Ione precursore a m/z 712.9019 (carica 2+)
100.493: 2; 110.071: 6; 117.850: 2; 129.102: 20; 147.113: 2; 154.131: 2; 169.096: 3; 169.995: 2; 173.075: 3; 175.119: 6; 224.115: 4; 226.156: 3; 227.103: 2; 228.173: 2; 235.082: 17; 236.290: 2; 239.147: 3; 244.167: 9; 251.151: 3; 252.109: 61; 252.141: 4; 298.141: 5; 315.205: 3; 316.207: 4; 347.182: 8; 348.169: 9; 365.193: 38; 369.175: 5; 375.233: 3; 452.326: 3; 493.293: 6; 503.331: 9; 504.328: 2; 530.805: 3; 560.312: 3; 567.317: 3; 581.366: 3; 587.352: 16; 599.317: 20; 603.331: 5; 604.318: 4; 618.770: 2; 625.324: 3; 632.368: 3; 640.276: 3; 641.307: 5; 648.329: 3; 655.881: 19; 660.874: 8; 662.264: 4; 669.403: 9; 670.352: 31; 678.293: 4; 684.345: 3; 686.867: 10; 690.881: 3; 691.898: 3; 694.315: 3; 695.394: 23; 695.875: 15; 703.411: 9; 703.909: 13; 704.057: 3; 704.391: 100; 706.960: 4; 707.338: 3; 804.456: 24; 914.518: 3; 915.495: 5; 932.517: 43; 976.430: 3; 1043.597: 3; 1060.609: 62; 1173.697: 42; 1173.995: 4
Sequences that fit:
* NHLKQTAEKLSR	0.99
Formula: C60H105N21O19 | Theoretical neutral mass: 1423.7896 Da | Bonds covered: 10 of 11 | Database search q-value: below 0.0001 | Taxon: Akkermansia muciniphila | Neutral mass: 1423.789 Da | Stretches of unproven order: L10-S11
Matched peaks:
  175.12 y1
  375.23 y3
  503.33 y4
  632.37 y5
  703.41 y6
  804.46 y7
  932.52 y8
  1060.61 y9
  530.81 y9 2+
  1173.70 y10
  587.35 y10 2+
  655.88 y11 2+
  252.11 b2
  365.19 b3
  493.29 b4
  914.52 y8-H2O
  915.50 y8-NH3
  1043.60 y9-NH3
  235.08 b2-NH3
  347.18 b3-H2O
  348.17 b3-NH3
  603.33 b5-H2O
  604.32 b5-NH3
  224.12 a2
  704.39 parent-NH3 2+
  251.15 int(HL)
  110.07 imm(H)

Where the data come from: The sample derives from Akkermansia muciniphila ATCC BAA-835. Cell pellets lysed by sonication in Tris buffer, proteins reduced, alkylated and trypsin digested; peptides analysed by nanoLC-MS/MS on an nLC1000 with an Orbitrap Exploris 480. Conditions of this sample: strain: MucT (ATCC BAA-835); material: cells; medium: basal medium; treatment: vehicle control; time: 21 h. enzyme=trypsin. Recorded with HCD fragmentation (instrument: Orbitrap Exploris 480).